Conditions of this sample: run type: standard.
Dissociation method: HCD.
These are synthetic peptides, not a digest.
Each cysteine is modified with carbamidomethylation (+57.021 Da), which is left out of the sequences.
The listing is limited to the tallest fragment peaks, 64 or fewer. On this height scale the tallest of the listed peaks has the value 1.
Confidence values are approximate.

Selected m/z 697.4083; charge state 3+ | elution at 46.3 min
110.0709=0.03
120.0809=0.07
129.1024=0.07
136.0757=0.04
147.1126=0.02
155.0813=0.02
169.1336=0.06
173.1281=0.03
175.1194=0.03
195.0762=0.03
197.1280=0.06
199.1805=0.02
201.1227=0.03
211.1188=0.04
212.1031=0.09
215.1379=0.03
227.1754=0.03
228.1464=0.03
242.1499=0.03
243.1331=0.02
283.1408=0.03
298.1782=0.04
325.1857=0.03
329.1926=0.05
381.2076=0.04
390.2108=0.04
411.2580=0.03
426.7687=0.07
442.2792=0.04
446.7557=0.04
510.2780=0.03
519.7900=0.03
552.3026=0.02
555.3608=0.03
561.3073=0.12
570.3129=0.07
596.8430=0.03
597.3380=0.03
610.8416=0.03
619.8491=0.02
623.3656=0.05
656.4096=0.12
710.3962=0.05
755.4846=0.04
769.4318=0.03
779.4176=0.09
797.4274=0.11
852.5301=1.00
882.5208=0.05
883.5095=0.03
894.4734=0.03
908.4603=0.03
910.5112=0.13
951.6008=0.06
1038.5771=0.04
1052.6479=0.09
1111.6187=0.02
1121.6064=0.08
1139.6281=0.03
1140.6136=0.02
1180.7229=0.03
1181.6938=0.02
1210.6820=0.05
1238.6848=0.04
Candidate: ARPGAGISSLQTVPVTLLGPR (confidence 99%)
Modifications: none
Calculated mass: 2089.2008 Da
Precursor mass error: +1.1 ppm
Explained intensity: 83%
Ion assignments: 175.1194 y1 | 329.1926 y3 | 442.2792 y4 | 555.3608 y5 | 656.4096 y6 | 755.4846 y7 | 852.5301 y8 | 426.7687 y8²⁺ | 951.6008 y9 | 1052.6479 y10 | 1180.7229 y11 | 883.5095 y18²⁺ | 228.1464 b2 | 510.2780 b6 | 623.3656 b7 | 710.3962 b8 | 797.4274 b9 | 910.5112 b10 | 1038.5771 b11 | 519.7900 b11²⁺ | 1139.6281 b12 | 570.3129 b12²⁺ | 1238.6848 b13 | 619.8491 b13²⁺ | 211.1188 b2-NH3 | 779.4176 b9-H2O | 390.2108 b9-H2O²⁺ | 446.7557 b10-H2O²⁺ | 1121.6064 b12-H2O | 561.3073 b12-H2O²⁺ | 610.8416 b13-H2O²⁺ | 769.4318 a9 | 882.5208 a10 | 1111.6187 a12 | 155.0813 internal PG | 169.1336 internal VP-CO | 173.1281 internal IS-CO | 197.1280 internal VP | 199.1805 internal LL-CO | 201.1227 internal IS | 215.1379 internal TL | 227.1754 internal LL | 242.1499 internal LQ | 283.1408 internal PGAG | 298.1782 internal TVP | 411.2580 internal PVTL